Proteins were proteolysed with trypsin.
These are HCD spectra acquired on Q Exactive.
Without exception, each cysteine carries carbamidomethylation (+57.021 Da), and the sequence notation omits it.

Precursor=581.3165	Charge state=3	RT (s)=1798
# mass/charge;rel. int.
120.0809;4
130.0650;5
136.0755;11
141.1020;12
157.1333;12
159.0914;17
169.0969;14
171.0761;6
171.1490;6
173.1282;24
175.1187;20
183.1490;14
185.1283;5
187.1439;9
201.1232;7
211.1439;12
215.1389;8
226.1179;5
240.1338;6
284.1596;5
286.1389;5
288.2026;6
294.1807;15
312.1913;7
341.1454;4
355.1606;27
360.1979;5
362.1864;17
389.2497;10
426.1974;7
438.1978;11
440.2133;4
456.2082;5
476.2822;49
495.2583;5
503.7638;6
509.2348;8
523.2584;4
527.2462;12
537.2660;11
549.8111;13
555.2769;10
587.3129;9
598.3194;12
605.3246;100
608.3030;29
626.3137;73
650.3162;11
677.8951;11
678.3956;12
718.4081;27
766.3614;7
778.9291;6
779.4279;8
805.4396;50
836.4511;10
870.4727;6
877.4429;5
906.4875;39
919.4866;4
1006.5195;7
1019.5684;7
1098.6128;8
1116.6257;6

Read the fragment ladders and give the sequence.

The neutral mass is 1740.928 Da for the 3+ precursor at m/z 581.3165.

With water plus a proton (19.018) as the starting point, the y ladder from the C-terminus reads:
y1 175.1187: +156.1009 = R
y2 288.2026: +113.0839 = L/I
y3 389.2497: +101.0471 = T
y4 476.2822: +87.0325 = S
y5 605.3246: +129.0424 = E
y6 718.4081: +113.0835 = L/I
y7 805.4396: +87.0315 = S
y8 906.4875: +101.0479 = T
y9 1019.5684: +113.0809 = L/I
y10 1116.6257: +97.0573 = P
From the end of the y ladder to the whole peptide (MH+): 625.31 = a gap, left open

In the b series, reading runs from the N-terminus and begins at a proton (1.007):
b2 169.0969: +168.0896 = a gap (could be A + P, in either order)
b3 240.1338: +71.0369 = A
b? 426.1974: +186.0636 = a gap (could be W, or A + D, or E + G, in either order)
b? 527.2462: +101.0488 = T
b? 626.3137: +99.0675 = V
b? 836.4511: +210.1374 = a gap (could be L/I + P, in either order)

From these steps alone: (168.0896 Da)A(186.0636 Da)TVPLTSLESTLR. Any L could be I.

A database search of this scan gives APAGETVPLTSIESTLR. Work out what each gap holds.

- AP: calculated 168.090, observed 168.0896
- GE: calculated 186.064, observed 186.0636
Whole peptide: calculated 1740.926 Da, measured 1740.928.

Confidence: confident, 99%
What each peak is:
141.1020,a_2
169.0969,b_2
173.1282,internal TV-CO
175.1187,y_1
183.1490,internal PL-CO
187.1439,internal LT-CO
201.1232,internal TV
211.1439,internal PL
215.1389,internal LT
226.1179,internal PAG
240.1338,b_3
288.2026,y_2
294.1807,internal PLT-H2O
312.1913,internal PLT
355.1606,internal PAGE
389.2497,y_3
426.1974,b_5
456.2082,internal PAGET
476.2822,y_4
509.2348,b_6-H2O
527.2462,b_6
549.8111,y_10-H2O++
555.2769,internal PAGETV
587.3129,y_5-H2O
598.3194,a_7
605.3246,y_5
608.3030,b_7-H2O
626.3137,b_7
718.4081,y_6
805.4396,y_7
836.4511,b_9
906.4875,y_8
919.4866,b_10-H2O
1006.5195,b_11-H2O
1019.5684,y_9
1098.6128,y_10-H2O
1116.6257,y_10